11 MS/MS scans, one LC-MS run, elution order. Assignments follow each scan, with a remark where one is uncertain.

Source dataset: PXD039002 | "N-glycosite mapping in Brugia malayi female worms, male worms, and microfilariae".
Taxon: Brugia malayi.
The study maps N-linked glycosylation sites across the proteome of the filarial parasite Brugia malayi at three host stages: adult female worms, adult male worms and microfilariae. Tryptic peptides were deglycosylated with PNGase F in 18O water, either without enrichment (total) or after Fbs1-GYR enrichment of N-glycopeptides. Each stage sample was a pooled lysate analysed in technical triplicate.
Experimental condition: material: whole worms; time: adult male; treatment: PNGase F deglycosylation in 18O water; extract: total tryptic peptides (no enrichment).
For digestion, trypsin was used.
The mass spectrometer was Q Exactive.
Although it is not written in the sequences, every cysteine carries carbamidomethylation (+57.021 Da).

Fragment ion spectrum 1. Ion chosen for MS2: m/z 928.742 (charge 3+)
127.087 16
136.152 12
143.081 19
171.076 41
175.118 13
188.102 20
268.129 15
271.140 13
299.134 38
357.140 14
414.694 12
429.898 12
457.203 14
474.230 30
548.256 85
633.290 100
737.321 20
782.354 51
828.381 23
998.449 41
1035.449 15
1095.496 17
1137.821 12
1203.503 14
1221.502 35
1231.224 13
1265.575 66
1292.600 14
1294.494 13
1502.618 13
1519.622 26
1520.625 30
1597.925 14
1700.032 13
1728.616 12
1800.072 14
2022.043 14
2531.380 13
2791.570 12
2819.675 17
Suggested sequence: GPQGPDGQP[Oxidation]GADGAP[Oxidation]GQP[Oxidation]GPP[Oxidation]GPP[Oxidation]GSP[Oxidation]GER [long shot]
Observed mass: 2783.204 Da
Explained peaks: 127.09 [a2], 143.08 [P[Oxidation]G-CO internal], 171.08 [P[Oxidation]G internal], 175.12 [y1], 268.13 [P[Oxidation]GP internal], 299.13 [GQP[Oxidation] internal], 357.14 [P[Oxidation]GAD internal], 414.69 [y8++], 457.20 [y4-NH3], 474.23 [y4], 548.26 [y11++], 633.29 [y13++], 737.32 [b8], 782.35 [y16++], 828.38 [y8], 998.45 [y10], 1095.50 [y11], 1203.50 [b14-H2O], 1221.50 [b14], 1265.58 [y13], 1502.62 [b17-NH3], 1519.62 [b17], 1520.63 [b17 13C]

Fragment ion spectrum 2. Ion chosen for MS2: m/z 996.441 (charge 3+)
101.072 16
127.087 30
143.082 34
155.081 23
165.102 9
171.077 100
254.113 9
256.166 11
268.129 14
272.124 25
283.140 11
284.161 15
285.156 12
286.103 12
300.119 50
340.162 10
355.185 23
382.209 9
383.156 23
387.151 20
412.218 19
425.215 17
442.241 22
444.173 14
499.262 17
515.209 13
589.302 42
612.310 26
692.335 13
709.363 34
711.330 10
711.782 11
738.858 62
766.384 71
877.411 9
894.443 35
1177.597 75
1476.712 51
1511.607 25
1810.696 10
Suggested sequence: GPQGPP[Oxidation]GDAGM[Oxidation]P[Oxidation]GTDGAP[Oxidation]GEP[Oxidation]GIQGPP[Oxidation]GP[Oxidation]PGR [long shot] or GPQGP[Oxidation]PGDAGM[Oxidation]P[Oxidation]GTDGAP[Oxidation]GEP[Oxidation]GIQGPP[Oxidation]GPP[Oxidation]GR [long shot] or GPQGP[Oxidation]P[Oxidation]GDAGMP[Oxidation]GTDGAP[Oxidation]GEP[Oxidation]GIQGPP[Oxidation]GP[Oxidation]PGR [long shot]
Observed mass: 2986.301 Da
Explained peaks for the leading candidate: 101.07 [immonium Q], 127.09 [a2], 143.08 [P[Oxidation]G-CO internal], 155.08 [b2], 165.10 [y3++], 171.08 [P[Oxidation]G internal], 254.11 [P[Oxidation]GT-H2O internal], 268.13 [GPP[Oxidation] internal], 272.12 [P[Oxidation]GT internal], 283.14 [b3], 284.16 [P[Oxidation]GI internal], 286.10 [P[Oxidation]GD internal], 300.12 [P[Oxidation]GE internal], 340.16 [b4], 355.19 [y7++], 383.16 [PP[Oxidation]GD internal], 387.15 [P[Oxidation]GTD internal], 412.22 [P[Oxidation]GIQ internal], 425.22 [y4-NH3], 442.24 [y4], 444.17 [P[Oxidation]GTDG internal], 499.26 [y5], 515.21 [P[Oxidation]GTDGA internal], 589.30 [y12++], 612.31 [y6], 692.34 [y7-NH3], 709.36 [y7], 738.86 [y15++], 766.38 [y8], 877.41 [y9-NH3], 894.44 [y9], 1177.60 [y12], 1476.71 [y15], 1511.61 [b17]

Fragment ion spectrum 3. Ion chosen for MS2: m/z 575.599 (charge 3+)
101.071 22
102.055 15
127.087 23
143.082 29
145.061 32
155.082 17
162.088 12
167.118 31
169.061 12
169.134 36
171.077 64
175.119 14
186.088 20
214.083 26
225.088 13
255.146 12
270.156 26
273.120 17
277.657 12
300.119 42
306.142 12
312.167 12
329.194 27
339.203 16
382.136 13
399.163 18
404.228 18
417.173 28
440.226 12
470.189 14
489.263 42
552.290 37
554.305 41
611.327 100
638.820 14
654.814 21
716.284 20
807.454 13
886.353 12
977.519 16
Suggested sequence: unknown
Observed mass: 1723.775 Da

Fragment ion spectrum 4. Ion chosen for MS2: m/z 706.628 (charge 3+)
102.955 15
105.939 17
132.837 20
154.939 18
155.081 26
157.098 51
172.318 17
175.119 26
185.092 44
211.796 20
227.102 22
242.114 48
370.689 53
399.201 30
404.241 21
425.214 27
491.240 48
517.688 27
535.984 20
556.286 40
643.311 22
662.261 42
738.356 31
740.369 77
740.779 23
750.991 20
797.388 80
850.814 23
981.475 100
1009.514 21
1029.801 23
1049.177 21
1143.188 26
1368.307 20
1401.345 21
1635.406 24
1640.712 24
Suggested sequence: unknown
Observed mass: 2116.862 Da

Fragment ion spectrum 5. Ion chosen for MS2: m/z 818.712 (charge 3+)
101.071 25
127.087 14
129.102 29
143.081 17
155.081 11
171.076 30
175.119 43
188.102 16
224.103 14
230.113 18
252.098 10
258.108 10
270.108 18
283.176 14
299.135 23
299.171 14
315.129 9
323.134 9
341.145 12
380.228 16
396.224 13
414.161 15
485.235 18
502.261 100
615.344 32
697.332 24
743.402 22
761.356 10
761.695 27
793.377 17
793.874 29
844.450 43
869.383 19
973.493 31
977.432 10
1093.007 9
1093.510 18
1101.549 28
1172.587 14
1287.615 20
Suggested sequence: DGPP[Oxidation]GKP[Oxidation]GMP[Oxidation]GQDAQETQLPTER [toss-up] or DGPPGKP[Oxidation]GM[Oxidation]P[Oxidation]GQDAQETQLPTER [long shot] or DGPP[Oxidation]GKPGM[Oxidation]P[Oxidation]GQDAQETQLPTER [long shot]
Observed mass: 2453.114 Da
Explained peaks for the leading candidate: 101.07 [immonium Q], 127.09 [GP-CO internal], 143.08 [P[Oxidation]G-CO internal], 155.08 [GP internal], 171.08 [P[Oxidation]G internal], 175.12 [y1], 230.11 [TQ internal], 252.10 [b3-H2O], 258.11 [QE internal], 270.11 [b3], 299.14 [P[Oxidation]GQ internal], 299.17 [y5-H2O++], 315.13 [QDA internal], 396.22 [PP[Oxidation]GK internal], 414.16 [P[Oxidation]GQD internal], 485.24 [y4-NH3], 502.26 [y4], 615.34 [y5], 743.40 [y6], 761.36 [y21+++], 761.70 [y21+++ 13C], 793.38 [y14++], 793.87 [y14++ 13C], 844.45 [y7], 869.38 [b9], 973.49 [y8], 1093.01 [y20++], 1093.51 [y20++ 13C], 1101.55 [y9], 1172.59 [y10], 1287.62 [y11]

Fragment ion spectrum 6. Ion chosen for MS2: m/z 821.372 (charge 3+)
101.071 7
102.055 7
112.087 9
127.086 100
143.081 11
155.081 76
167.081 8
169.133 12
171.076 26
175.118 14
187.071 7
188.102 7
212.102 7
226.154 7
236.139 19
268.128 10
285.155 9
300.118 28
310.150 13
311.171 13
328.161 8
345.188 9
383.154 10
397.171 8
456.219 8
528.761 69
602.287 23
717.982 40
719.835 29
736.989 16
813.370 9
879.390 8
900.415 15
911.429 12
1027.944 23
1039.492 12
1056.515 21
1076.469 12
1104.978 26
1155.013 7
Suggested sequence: GPVGPP[Oxidation]GEMGEP[Oxidation]GPDGAP[Oxidation]GRP[Oxidation]GSP[Oxidation]GR [long shot]
Observed mass: 2461.094 Da
Explained peaks: 102.06 [immonium E], 112.09 [immonium R-NH3], 127.09 [a2], 143.08 [P[Oxidation]G-CO internal], 155.08 [b2], 171.08 [P[Oxidation]G internal], 175.12 [y1], 187.07 [GE internal], 226.15 [a3], 236.14 [b3-H2O], 268.13 [GPP[Oxidation] internal], 300.12 [P[Oxidation]GE internal], 311.17 [b4], 328.16 [y3-NH3], 345.19 [y3], 383.15 [P[Oxidation]GPD internal], 397.17 [PP[Oxidation]GE internal], 456.22 [y9-NH3++], 528.76 [y11++], 602.29 [y6], 719.84 [y15++], 736.99 [y23+++], 911.43 [y9-NH3], 1027.94 [y21++], 1039.49 [y11-NH3], 1056.52 [y11], 1076.47 [y22++], 1104.98 [y23++]

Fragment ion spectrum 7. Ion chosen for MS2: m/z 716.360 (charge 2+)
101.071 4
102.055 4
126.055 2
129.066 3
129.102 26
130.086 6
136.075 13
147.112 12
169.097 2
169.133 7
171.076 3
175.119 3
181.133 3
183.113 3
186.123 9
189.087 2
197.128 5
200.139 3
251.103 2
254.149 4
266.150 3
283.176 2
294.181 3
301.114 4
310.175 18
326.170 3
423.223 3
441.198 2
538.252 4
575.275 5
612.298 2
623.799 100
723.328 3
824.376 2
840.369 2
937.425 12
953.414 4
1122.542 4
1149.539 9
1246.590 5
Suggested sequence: GKPPVEN[Deamidated]GQVDYK [very likely]
Explained intensity: 85%
Observed mass: 1430.705 Da
Explained peaks: 101.07 [immonium Q], 102.06 [immonium E], 129.10 [y1-H2O], 130.09 [y1-NH3], 136.08 [immonium Y], 147.11 [y1], 169.10 [b2-NH3], 169.13 [PV-CO internal], 186.12 [b2], 197.13 [PV internal], 266.15 [b3-NH3], 283.18 [b3], 294.18 [PPV internal], 301.11 [N[Deamidated]GQ internal], 310.18 [y2], 326.17 [PVE internal], 423.22 [PPVE internal], 441.20 [PVEN[Deamidated] internal], 538.25 [PPVEN[Deamidated] internal], 575.28 [y10++], 623.80 [y11++], 824.38 [y7], 953.41 [y8], 1122.54 [b11], 1149.54 [y10], 1246.59 [y11]

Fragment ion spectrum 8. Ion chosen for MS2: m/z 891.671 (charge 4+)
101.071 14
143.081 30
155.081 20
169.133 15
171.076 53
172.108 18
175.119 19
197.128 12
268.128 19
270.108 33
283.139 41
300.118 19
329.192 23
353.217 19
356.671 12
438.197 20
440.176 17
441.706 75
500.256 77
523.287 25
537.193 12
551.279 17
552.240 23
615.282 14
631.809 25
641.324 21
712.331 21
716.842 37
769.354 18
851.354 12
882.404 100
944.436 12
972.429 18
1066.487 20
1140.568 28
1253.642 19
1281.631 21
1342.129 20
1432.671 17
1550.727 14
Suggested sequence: GEP[Oxidation]GRP[Oxidation]ASSTPVLPGDPGQP[Oxidation]GEP[Oxidation]GP[Oxidation]PGLP[Oxidation]GPDGNPGR [long shot]
Observed mass: 3562.655 Da
Explained peaks: 101.07 [immonium Q], 143.08 [P[Oxidation]G-CO internal], 155.08 [PG internal], 169.13 [PV-CO internal], 171.08 [P[Oxidation]G internal], 175.12 [y1], 197.13 [PV internal], 268.13 [GP[Oxidation]P internal], 270.11 [PGD internal], 283.14 [PGQ internal], 300.12 [b3], 329.19 [y3], 356.67 [y7++], 438.20 [P[Oxidation]GP[Oxidation]PG internal], 440.18 [P[Oxidation]GPDG internal], 441.71 [y9++], 500.26 [y5], 551.28 [P[Oxidation]GP[Oxidation]PGL internal], 552.24 [PGDPGQ internal], 615.28 [y6], 631.81 [y13++], 641.32 [b13++], 712.33 [y7], 716.84 [y15++], 769.35 [y8], 882.40 [y9], 944.44 [a10], 972.43 [b10], 1066.49 [b22++], 1253.64 [a13], 1281.63 [b13], 1432.67 [y15], 1550.73 [b16]

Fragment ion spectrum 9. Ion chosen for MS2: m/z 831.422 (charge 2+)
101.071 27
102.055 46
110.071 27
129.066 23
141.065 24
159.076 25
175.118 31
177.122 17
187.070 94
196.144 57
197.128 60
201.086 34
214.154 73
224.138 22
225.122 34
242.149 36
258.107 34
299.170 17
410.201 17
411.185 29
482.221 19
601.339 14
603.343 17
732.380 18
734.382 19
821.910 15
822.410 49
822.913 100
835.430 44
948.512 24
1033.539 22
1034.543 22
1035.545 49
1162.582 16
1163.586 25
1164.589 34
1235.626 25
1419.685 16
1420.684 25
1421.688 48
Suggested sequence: QLGEAESLTMANLQR via the M+1 peak [near certain]
Explained intensity: 56%
Observed mass: 1660.829 Da (M+1 peak)
Explained peaks: 101.07 [a1], 102.06 [immonium E], 175.12 [y1], 214.15 [a2], 224.14 [b2-H2O], 225.12 [b2-NH3], 242.15 [b2], 258.11 [GEA internal], 299.17 [b3], 410.20 [b4-H2O], 411.19 [b4-NH3], 482.22 [b5-NH3], 601.34 [y5], 732.38 [y6], 821.91 [precursor-H2O++], 822.41 [precursor-NH3++], 822.91 [precursor-NH3++ 13C], 1033.54 [y9], 1034.54 [y9 13C], 1162.58 [y10], 1163.59 [y10 13C], 1164.59 [y10 13C2], 1419.69 [y13], 1420.68 [y13 13C]

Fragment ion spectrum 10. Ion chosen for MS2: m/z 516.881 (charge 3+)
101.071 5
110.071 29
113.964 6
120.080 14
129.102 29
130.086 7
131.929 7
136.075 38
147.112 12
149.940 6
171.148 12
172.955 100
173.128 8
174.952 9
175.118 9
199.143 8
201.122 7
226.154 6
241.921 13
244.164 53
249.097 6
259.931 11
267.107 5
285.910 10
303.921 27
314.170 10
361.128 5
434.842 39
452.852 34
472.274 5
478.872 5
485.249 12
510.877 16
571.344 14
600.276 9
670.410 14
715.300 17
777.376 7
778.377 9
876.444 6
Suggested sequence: DN[Deamidated]HEHSLDDYFR [toss-up]
Observed mass: 1547.621 Da
Explained peaks: 110.07 [immonium H], 120.08 [immonium F], 136.08 [immonium Y], 175.12 [y1], 361.13 [b6++], 485.25 [y3], 510.88 [precursor-H2O+++], 600.28 [y4], 715.30 [y5]

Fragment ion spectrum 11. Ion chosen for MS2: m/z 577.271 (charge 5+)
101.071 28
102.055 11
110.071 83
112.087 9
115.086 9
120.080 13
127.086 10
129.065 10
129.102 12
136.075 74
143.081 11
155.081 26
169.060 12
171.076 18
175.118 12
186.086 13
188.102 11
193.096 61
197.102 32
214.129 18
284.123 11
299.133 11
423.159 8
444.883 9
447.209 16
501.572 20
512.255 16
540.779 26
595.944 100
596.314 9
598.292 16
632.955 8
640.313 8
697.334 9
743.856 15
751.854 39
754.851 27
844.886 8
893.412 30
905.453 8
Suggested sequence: GRP[Oxidation]GQQGSQGQPGEP[Oxidation]GHDGTP[Oxidation]GRP[Oxidation]GPPGR [long shot] or GRP[Oxidation]GQQGSQGQPGEP[Oxidation]GHDGTP[Oxidation]GRPGPP[Oxidation]GR [long shot]
Observed mass: 2881.319 Da
Explained peaks for the leading candidate: 101.07 [immonium Q], 102.06 [immonium E], 110.07 [immonium H], 112.09 [immonium R-NH3], 127.09 [PG-CO internal], 143.08 [P[Oxidation]G-CO internal], 155.08 [PG internal], 171.08 [P[Oxidation]G internal], 175.12 [y1], 186.09 [GQ internal], 197.10 [b2-NH3], 214.13 [b2], 284.12 [PGE internal], 299.13 [P[Oxidation]GQ internal], 423.16 [P[Oxidation]GHD internal], 444.88 [y13+++], 501.57 [y15+++], 512.26 [b5], 540.78 [y11++], 595.94 [y18+++], 596.31 [y6], 598.29 [y12++], 640.31 [b6], 697.33 [b7], 751.85 [y15++], 844.89 [y17++], 893.41 [y18++], 905.45 [y9-NH3]